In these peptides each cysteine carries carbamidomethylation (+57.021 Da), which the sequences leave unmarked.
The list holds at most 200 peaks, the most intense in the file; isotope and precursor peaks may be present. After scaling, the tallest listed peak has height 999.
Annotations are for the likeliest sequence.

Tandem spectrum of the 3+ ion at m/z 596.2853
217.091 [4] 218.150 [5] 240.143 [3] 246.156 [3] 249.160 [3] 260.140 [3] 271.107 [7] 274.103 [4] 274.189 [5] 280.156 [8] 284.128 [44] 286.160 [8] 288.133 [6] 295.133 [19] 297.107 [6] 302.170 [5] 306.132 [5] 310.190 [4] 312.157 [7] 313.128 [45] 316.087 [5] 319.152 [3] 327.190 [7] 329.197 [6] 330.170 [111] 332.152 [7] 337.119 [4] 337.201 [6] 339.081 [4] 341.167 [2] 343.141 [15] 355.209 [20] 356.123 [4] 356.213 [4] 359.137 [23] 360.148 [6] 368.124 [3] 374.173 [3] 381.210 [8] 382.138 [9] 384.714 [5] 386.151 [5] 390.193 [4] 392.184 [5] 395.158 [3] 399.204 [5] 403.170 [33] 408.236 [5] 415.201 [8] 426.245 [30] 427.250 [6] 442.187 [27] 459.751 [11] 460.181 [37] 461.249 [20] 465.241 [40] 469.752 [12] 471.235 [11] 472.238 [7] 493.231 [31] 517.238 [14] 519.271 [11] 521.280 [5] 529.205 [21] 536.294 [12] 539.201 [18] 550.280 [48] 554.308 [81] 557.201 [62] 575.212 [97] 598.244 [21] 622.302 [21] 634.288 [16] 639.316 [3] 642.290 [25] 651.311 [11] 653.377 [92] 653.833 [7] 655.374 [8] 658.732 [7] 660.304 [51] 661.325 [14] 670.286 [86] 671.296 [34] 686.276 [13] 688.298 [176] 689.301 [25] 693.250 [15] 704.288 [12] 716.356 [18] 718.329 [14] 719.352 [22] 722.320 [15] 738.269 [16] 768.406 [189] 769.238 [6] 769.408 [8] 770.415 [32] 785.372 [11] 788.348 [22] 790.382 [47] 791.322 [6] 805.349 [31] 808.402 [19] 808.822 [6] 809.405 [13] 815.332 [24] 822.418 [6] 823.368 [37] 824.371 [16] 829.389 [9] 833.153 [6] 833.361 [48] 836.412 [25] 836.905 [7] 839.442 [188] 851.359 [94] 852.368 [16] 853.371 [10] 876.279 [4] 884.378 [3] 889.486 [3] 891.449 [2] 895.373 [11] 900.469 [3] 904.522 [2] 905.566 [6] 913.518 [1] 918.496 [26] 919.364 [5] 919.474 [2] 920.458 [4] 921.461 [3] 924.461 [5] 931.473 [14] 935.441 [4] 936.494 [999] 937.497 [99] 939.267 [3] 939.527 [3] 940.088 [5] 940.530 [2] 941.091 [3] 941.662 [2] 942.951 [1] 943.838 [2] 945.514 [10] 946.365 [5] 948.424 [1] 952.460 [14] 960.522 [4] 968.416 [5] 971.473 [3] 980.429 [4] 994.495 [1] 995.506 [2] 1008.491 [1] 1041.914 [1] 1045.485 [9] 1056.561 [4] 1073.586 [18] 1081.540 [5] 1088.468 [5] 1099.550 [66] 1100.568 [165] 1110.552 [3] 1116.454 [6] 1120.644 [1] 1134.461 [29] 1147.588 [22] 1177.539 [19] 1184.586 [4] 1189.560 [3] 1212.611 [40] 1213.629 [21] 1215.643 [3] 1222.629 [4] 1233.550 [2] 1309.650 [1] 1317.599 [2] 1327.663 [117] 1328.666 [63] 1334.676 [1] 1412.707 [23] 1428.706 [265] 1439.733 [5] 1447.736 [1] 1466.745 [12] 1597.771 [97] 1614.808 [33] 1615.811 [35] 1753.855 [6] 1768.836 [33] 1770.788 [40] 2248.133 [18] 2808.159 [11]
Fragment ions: y9 (936.49), y13 (1428.71), y7 (768.41), y8 (839.44), b6 (688.30), y12 (1327.66), y9 13C (937.50), b5 (575.21), y14-NH3 (1597.77), b7 (851.36), y6 (653.38), b6-H2O (670.29), y5 (554.31), y10 (1099.55), y12 13C (1328.67), b5-H2O (557.20), a6 (660.30), b7-H2O (833.36), y10^2 (550.28), b4 (460.18), a7 (823.37), y14 13C (1615.81), y14 (1614.81), internal TDLY (493.23), y4 (426.25), b10 (1134.46), y9-H2O (918.50), y15^2 (836.41), b6 13C (689.30), b3 (359.14), y3 (355.21), b7 13C (852.37), a7 13C (824.37), y9-H2O^2 (459.75), b7 13C2 (853.37), y7 13C (769.41), y6^2 (327.19), y4 13C (427.25), y3-H2O (337.20), internal WT (288.13), y8-NH3 (822.42), b10-H2O (1116.45), y2 (218.15), y10-H2O (1081.54), y4-H2O (408.24), internal DLY (392.18), y3 13C (356.21), internal WT-CO (260.14), y9-NH3 (919.47), b11 (1233.55), b8 (948.42), y12-H2O (1309.65)
Best match: N(deam)GWTDLYPADVQAHAK (confidence 99%)
Elemental formula: C80H115N21O26 | Bond coverage: 14 of 15 | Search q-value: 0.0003 | Observed mass: 1785.834 Da | Residues whose order the peaks leave open: A15-K16

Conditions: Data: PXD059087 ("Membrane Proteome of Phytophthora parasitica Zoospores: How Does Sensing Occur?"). Biological source: Phytophthora nicotianae. Conditions of this sample: material: zoospore flagella membrane fraction; time: zoospore stage; medium: V8 liquid medium, then 2% water agar for 7 days, zoospores released in water; extract: membrane-enriched (Mem-PER), SDS-PAGE gel band in-gel tryptic digest. Digestion was done with trypsin. Analysis was carried out on timsTOF Pro.